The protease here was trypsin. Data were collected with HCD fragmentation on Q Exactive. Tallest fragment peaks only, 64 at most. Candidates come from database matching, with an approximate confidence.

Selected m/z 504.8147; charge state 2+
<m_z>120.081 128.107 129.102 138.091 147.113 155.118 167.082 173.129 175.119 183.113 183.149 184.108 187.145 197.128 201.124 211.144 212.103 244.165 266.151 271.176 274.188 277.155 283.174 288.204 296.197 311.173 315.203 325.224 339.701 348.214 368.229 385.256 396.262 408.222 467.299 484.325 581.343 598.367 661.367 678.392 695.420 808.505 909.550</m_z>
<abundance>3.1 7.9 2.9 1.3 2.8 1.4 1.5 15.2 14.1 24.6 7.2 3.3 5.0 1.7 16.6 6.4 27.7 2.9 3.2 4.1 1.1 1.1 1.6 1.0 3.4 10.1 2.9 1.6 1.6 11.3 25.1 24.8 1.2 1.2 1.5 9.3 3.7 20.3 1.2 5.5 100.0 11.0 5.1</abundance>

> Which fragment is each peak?
y1 175.12
y2 288.20
y3 385.26
y4 484.33
y5 598.37
y6 695.42
y6(2+) 348.21
y7 808.51
y8 909.55
b2 201.12
y2-NH3 271.18
y3-NH3 368.23
y4-NH3 467.30
y5-NH3 581.34
y6-NH3 678.39
y6-NH3(2+) 339.70
b2-H2O 183.11
b3-H2O 296.20
a2 173.13
internal-IP-CO 183.15
internal-PN-CO 184.11
internal-VP 197.13
internal-IP 211.14
internal-PN 212.10
internal-PNV 311.17
internal-PNVP 408.22

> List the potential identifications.
VTIPNVPIR 0.99

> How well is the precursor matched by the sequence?
Error in ppm: +2.1 (calculated m/z 504.8137).

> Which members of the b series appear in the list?
b2.

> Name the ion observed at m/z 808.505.
Peak at m/z 808.505, assigned y7: the last 7 residues (IPNVPIR), charge 1+.